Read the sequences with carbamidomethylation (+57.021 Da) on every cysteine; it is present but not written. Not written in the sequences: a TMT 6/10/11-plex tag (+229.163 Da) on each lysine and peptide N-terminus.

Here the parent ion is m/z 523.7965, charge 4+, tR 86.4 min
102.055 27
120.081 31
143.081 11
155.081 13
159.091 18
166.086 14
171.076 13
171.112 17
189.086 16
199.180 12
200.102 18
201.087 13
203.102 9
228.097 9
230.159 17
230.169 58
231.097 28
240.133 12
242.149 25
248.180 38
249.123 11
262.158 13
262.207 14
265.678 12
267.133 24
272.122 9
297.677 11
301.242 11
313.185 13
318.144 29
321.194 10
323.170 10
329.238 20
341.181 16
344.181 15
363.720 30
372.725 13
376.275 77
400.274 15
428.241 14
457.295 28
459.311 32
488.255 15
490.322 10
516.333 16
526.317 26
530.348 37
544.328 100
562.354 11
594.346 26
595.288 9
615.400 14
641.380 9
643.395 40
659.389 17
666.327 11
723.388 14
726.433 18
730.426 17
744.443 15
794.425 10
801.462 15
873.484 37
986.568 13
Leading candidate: VAGSVTELIQAAEAM(+15.99)K
Reliability: 99%
Modifications: oxidation on M15
Molecular formula: C85[13C]8H160N20[15N]2O29S
Mass error: -3.9 ppm
Share of listed intensity explained: 60%
Cleavages seen: 13 of 15
Measured neutral mass: 2091.157 Da
Residues the ladder does not order: I9-A11
Marked peaks: {"y1": 376.275, "y2^2": 262.158, "y3": 594.346, "y3^2": 297.677, "y4": 723.388, "y5": 794.425, "b1": 329.238, "b2": 400.274, "b3": 457.295, "b4": 544.328, "b5": 643.395, "b6": 744.443, "b7": 873.484, "b8": 986.568, "y2-CH4SO": 459.311, "y2-CH4SO^2": 230.159, "y3-CH4SO": 530.348, "y3-CH4SO^2": 265.678, "y4-CH4SO": 659.389, "y5-CH4SO": 730.426, "y6-CH4SO": 801.462, "y7-H2O^2": 488.255, "b4-H2O": 526.317, "b6-H2O": 726.433, "a1": 301.242, "a4": 516.333, "a5": 615.400, "internal AAE": 272.122, "internal IQA": 313.185, "internal TEL": 344.181, "immonium E": 102.055, "tag ion": 230.169}

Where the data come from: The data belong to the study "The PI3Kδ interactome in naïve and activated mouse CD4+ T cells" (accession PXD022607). The sample material stems from Mus musculus. The sample: material: CD4+ T cell blasts; extract: streptavidin affinity purification; mixed: p110δ-AviTag vs control pull-down, unstimulated vs TCR-stimulated. Digested with trypsin. Note that the data were acquired on Q Exactive Plus with HCD fragmentation.